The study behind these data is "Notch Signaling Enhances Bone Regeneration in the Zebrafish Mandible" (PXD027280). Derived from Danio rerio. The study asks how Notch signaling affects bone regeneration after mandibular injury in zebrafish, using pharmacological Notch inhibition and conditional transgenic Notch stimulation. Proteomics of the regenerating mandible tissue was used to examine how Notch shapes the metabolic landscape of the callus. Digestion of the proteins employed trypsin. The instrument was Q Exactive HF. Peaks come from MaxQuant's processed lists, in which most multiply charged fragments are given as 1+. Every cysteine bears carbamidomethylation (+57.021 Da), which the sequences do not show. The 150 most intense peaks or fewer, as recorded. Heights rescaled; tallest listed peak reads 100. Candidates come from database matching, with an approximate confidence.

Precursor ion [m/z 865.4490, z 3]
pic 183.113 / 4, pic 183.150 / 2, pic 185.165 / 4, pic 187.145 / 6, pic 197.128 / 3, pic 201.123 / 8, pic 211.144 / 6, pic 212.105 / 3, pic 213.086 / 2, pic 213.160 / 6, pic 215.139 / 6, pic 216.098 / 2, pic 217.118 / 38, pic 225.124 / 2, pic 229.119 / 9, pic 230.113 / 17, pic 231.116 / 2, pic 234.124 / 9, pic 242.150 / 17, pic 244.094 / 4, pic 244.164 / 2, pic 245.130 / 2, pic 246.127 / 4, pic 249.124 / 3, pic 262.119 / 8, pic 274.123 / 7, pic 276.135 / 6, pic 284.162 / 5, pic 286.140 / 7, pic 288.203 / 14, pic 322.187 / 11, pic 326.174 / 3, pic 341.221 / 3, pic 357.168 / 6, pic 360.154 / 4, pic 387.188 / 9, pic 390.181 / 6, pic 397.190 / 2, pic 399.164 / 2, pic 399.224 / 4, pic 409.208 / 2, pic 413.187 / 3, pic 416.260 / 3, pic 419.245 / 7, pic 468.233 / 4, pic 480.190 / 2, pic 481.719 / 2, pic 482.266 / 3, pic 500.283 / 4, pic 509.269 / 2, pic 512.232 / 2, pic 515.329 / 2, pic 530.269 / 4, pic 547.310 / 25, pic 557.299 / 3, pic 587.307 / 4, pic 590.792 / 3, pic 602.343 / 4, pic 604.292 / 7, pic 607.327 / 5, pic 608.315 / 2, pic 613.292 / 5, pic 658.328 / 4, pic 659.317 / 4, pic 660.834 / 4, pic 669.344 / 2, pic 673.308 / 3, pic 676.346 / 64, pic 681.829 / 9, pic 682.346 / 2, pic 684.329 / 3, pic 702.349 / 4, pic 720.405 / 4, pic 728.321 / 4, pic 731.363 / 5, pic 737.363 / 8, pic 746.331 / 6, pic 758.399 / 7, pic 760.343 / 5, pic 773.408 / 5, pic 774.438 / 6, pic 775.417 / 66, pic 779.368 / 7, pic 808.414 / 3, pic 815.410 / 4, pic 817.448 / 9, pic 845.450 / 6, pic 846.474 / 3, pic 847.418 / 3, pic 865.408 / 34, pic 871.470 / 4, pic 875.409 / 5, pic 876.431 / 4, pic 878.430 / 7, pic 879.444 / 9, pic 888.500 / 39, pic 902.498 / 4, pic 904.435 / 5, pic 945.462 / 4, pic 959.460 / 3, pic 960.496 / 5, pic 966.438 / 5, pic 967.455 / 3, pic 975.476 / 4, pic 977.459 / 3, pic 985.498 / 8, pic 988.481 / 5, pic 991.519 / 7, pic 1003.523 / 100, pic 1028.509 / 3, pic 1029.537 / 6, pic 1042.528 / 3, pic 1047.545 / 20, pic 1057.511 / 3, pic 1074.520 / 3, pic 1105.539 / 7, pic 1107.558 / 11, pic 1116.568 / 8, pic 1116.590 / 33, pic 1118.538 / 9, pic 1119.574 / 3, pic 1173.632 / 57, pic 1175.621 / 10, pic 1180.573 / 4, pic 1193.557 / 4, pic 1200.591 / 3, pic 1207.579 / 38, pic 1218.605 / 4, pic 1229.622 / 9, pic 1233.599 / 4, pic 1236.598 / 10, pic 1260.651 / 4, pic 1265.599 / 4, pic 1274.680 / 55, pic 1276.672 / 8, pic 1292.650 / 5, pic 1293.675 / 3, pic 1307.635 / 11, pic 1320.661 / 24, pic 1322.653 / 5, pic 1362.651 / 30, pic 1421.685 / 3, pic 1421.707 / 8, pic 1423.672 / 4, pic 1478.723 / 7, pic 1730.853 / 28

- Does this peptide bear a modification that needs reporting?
  No, none.

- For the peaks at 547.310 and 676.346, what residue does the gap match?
  Peak-to-peak difference 129.036; matches glutamate (E), residue mass 129.043.

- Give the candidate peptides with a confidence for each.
  LQVEHPITECITGLDLVEQMIR, secure

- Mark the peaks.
  y8 at 1003.523, y6 at 775.417, y5 at 676.346, y10 at 1173.632, y11 at 1274.680, y7 at 888.500, b10 at 1207.579, y4 at 547.310, b11 at 1320.661, b9 at 1047.545, b2 at 242.150, y2 at 288.203, internal VE at 229.119, b7 at 817.448, internal TGLD at 387.188, internal VE-28 at 201.123, b12 at 1421.707, b10(2+) at 604.292, internal GLD at 286.140, y3 at 419.245, internal CI at 274.123, b13 at 1478.723, b9-18 at 1029.537, internal LV at 213.160, internal IT-28 at 187.145, internal IT at 215.139, internal PI at 211.144, b13-17(2+) at 731.363, b5 at 607.327, y4-17 at 530.269, y7-17 at 871.470, y5-18 at 658.328, b12-18(2+) at 702.349, b11(2+) at 660.834, internal LV-28 at 185.165, internal GLDL at 399.224, y5-17 at 659.317, internal CI-28 at 246.127, b3 at 341.221, internal IT-18 at 197.128, internal MI at 245.130, internal PI-28 at 183.150, b2-17 at 225.124